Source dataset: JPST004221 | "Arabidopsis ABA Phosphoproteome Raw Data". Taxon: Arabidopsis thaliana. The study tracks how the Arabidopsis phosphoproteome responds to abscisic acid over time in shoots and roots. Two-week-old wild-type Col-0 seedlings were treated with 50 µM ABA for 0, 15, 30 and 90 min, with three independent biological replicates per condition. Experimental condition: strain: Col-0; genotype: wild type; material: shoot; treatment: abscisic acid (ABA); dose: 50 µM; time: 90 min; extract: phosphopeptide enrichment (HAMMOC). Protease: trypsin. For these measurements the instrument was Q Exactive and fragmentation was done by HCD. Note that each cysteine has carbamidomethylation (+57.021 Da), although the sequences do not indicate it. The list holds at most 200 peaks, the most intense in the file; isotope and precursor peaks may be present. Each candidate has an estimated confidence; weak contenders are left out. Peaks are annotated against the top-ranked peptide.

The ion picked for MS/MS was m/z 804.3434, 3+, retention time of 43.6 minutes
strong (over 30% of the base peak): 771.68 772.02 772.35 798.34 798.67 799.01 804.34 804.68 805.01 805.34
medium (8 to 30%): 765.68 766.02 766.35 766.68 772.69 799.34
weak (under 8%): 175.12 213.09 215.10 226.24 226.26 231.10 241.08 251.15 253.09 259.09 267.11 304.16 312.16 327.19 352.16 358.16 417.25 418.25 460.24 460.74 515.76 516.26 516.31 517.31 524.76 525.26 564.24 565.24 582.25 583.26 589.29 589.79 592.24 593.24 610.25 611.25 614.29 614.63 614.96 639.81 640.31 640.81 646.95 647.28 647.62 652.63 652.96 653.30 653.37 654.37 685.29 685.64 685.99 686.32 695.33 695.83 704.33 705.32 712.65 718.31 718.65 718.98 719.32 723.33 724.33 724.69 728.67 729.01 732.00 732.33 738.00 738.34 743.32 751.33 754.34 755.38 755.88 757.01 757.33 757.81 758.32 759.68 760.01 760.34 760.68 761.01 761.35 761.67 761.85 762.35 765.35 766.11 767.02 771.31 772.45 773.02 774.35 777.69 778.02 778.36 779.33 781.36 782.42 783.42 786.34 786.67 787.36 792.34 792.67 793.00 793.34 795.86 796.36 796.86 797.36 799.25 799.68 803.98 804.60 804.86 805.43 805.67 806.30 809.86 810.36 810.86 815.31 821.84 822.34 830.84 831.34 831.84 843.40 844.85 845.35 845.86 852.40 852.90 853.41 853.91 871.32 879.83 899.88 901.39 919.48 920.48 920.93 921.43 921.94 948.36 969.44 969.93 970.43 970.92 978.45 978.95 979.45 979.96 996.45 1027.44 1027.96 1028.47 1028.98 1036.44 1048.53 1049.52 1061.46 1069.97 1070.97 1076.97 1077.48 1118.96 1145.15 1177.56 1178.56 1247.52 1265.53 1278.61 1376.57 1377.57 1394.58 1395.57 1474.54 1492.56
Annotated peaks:
- y_1 +R, 175.12
- y_2 +E, 304.16
- y_3 +L, 417.25
- y_4 +V, 516.31
- y_5 +H, 653.37
- y_5++, 327.19
- y_6 +E, 782.42
- y_7 +H, 919.48
- y_7++, 460.24
- y_8 +E, 1048.53
- y_8++, 524.76
- y_9 +E, 1177.56
- y_9++, 589.29
- y_10 +T, 1278.61
- y_10++, 639.81
- y_11++ +E, 704.33
- y_13++ +S[+79.9663]N, 844.85
- y_14++ +I, 901.39
- y_15++ +H, 969.93
- y_16++ +D, 1027.44
- y_16+++, 685.29
- y_17++ +V, 1076.97
- y_17+++, 718.31
- b_2 +EE, 259.09
- b_3 +V, 358.16
- b_5 +DH, 610.25
- b_6 +I, 723.33
- b_12, 1492.56
- b_13++ +H, 815.31
- b_14++ +E, 879.83
- b_15++ +H, 948.36
- b_18++ +VLE, 1118.96
- y_8-H2O++, 515.76
- y_13-H3PO4++, 795.86
- y_14-H3PO4++, 852.40
- y_15-H3PO4++, 920.93
- y_16-H3PO4++, 978.45
- b_2-H2O, 241.08
- b_5-H2O, 592.24
- b_6-H2O, 705.32
- b_11-H3PO4, 1265.53
- b_12-H3PO4, 1394.58
- b_12-H2O, 1474.54
- b_13-H2O++, 806.30
- b_14-H3PO4++, 830.84
- b_14-NH3++, 871.32
- b_18-H3PO4++, 1069.97
- a_2, 231.10
- a_5, 582.25
- a_6, 695.33
- prec-H3PO4+++, 771.68
- prec-H2O+++, 798.34
- prec+++, 804.34
- internal VD, 215.10
- internal HI, 251.15
- internal DH, 253.09
- internal EH, 267.11
- internal VDH, 352.16
- y_3 iso1, 418.25
- y_7++ iso1, 460.74
- y_4 iso1, 517.31
- y_8++ iso1, 525.26
- a_5 iso1, 583.26
- y_9++ iso1, 589.79
- b_5-H2O iso1, 593.24
- b_5 iso1, 611.25
- y_10++ iso1, 640.31
- y_10++ iso2, 640.81
- y_5 iso1, 654.37
- y_17+++ iso1, 718.65
- y_17+++ iso2, 718.98
- y_17+++ iso3, 719.32
- b_6 iso1, 724.33
- prec-H3PO4+++ iso1, 772.02
- prec-H3PO4+++ iso2, 772.35
- prec-H3PO4+++ iso3, 772.69
- y_6 iso1, 783.42
- y_13-H3PO4++ iso1, 796.36
- y_13-H3PO4++ iso2, 796.86
- y_13-H3PO4++ iso3, 797.36
- prec-H2O+++ iso1, 798.67
- prec-H2O+++ iso2, 799.01
- prec-H2O+++ iso3, 799.34
- prec+++ iso1, 804.68
- prec+++ iso2, 805.01
- prec+++ iso3, 805.34
- b_14-H3PO4++ iso1, 831.34
- b_14-H3PO4++ iso2, 831.84
- y_13++ iso1, 845.35
- y_13++ iso2, 845.86
- y_14-H3PO4++ iso1, 852.90
- y_14-H3PO4++ iso2, 853.41
- y_14-H3PO4++ iso3, 853.91
- y_7 iso1, 920.48
- y_15-H3PO4++ iso1, 921.43
- y_15-H3PO4++ iso2, 921.94
- y_15++ iso1, 970.43
- y_15++ iso2, 970.92
- y_16-H3PO4++ iso1, 978.95
- y_16-H3PO4++ iso2, 979.45
- y_16-H3PO4++ iso3, 979.96
- y_8 iso1, 1049.52
- y_17++ iso1, 1077.48
- y_9 iso1, 1178.56
- b_12-H3PO4 iso1, 1395.57
Interpretation: EEVDHIS[+79.9663]NETEEHEHVLER 99%
PTMs: phosphorylation on S7; Molecular formula: C96H148N29O42P; Calculated monoisotopic mass: 2410.0074 Da; Precursor error: +0.4 ppm; Matched intensity: 79%; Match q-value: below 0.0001; Measured neutral mass: 2410.008 Da; Residues the ladder does not order: S7-N8